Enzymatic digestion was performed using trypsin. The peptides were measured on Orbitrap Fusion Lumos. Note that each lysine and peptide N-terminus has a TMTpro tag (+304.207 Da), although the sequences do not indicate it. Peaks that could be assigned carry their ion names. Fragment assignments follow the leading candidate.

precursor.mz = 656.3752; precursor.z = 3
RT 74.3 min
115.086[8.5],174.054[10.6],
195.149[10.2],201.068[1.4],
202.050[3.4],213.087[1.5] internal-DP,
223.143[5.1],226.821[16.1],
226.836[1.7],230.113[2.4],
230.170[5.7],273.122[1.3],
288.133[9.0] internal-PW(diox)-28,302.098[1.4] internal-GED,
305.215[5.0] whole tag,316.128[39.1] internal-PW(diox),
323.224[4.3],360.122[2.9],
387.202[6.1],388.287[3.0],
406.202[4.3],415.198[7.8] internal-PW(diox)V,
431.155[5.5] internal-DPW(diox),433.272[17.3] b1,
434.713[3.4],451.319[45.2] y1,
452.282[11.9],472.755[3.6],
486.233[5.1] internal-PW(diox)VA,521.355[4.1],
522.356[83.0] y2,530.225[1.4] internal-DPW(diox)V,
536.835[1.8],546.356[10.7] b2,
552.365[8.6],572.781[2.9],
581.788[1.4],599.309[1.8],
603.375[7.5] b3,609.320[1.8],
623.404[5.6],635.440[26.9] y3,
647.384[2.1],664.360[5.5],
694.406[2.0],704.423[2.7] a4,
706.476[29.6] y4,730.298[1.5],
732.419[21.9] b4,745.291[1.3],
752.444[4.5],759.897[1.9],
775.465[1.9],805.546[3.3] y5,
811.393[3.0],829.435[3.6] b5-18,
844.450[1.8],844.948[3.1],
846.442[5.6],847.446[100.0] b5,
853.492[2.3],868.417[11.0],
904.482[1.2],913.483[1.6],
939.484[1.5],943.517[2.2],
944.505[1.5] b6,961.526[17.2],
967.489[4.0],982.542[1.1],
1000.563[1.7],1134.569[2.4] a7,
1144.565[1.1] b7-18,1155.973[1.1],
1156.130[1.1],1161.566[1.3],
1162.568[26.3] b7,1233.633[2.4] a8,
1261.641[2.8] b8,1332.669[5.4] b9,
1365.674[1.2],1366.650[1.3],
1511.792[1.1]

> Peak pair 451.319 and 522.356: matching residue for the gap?
The spacing of 71.037 matches alanine (A), whose residue mass is 71.037.

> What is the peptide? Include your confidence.
QLGEDPW(diox)VAIAK, probability 0.90

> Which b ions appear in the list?
b1, b2, b3, b4, b5, b6, b7, b8 and b9.

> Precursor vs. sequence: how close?
The error is +0.9 ppm relative to the theoretical m/z of 656.3746.

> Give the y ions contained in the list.
y1, y2, y3, y4 and y5.